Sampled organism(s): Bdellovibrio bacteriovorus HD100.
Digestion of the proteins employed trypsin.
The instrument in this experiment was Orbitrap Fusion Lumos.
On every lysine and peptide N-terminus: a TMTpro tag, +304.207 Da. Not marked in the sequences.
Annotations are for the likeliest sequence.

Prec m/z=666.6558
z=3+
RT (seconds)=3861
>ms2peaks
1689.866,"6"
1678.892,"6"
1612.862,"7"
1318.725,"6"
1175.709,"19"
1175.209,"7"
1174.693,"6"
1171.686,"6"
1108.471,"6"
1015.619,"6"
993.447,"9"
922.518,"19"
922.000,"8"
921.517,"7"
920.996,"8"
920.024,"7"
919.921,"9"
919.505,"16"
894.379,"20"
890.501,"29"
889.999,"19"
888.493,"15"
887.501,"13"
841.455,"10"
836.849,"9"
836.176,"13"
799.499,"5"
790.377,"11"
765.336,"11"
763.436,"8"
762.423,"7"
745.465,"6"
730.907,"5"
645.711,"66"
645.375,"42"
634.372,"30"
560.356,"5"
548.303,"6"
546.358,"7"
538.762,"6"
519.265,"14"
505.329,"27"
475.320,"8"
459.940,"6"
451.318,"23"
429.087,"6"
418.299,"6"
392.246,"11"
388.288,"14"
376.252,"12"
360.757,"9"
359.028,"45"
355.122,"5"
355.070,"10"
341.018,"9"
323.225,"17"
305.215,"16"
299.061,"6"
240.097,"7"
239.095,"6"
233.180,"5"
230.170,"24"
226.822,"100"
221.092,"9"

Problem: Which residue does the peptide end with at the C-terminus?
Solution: R, arginine.

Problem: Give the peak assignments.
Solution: 519.265 -> y4; 765.336 -> y6; 894.379 -> y7; 993.447 -> y8; 1108.471 -> y9; 392.246 -> b1; 505.329 -> b2; 634.372 -> b3; 762.423 -> b4; 890.501 -> b5; 305.215 -> whole tag

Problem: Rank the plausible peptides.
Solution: SLEQQDVEMDAWSR
Match probability: 99%
Could also be: nothing close

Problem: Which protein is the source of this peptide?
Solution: Bdellovibrio beta-sandwich domain-containing protein (Bd1046, Q6MP22), residues 206 to 219.

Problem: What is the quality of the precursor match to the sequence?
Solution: Theoretical m/z = 666.6568, thus error = -1.5 ppm.

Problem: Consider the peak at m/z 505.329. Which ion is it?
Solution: The ion b2 gives the peak at m/z 505.329; it corresponds to the first 2 residues (SL), charge 1+.

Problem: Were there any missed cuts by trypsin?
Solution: It has none.